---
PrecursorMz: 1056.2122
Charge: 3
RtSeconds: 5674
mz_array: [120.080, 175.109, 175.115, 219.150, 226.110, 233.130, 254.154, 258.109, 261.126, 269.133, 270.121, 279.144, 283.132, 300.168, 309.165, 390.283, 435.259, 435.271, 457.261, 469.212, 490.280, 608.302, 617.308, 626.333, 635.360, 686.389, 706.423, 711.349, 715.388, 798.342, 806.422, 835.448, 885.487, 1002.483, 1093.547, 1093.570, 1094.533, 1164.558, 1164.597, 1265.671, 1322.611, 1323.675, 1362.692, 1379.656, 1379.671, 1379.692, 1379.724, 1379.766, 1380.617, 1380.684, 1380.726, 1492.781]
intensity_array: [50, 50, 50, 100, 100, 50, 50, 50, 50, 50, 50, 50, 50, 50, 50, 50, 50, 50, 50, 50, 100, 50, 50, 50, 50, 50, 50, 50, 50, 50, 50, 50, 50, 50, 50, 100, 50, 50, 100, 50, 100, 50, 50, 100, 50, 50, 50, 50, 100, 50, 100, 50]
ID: FVKDPQTEGIIM(+15.99)IGEIGGTAEEEAAEFIR
Reliability: 0.90
Mods: oxidation on M12; Elemental formula: C139H220N34O48S; Backbone bonds with an ion: 7 of 28; From protein: Succinate--CoA ligase [ADP-forming] subunit alpha, mitochondrial (CHLRE_03g193850v5, A8IWJ8); Residues: 229-257; Taxon: Chlamydomonas reinhardtii; Neutral mass: 3165.615 Da; Order taken from the database: F1-Q6, T7-G9, I10-I16, G18-T19, A20-A24, A25-E26, F27-R29
Identified fragments: 435.271 y3, 635.360 y5, 1164.558 y10, 1322.611 y12, 1379.656 y13, 715.388 b6, 1002.483 b9, 1093.547 b21-NH3^2, 219.150 a2, 120.080 immonium F

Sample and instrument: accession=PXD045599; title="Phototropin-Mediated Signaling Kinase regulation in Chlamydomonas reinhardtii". Origin (species): Chlamydomonas reinhardtii. Proteolysis was carried out with trypsin. Which instrument? TripleTOF 5600.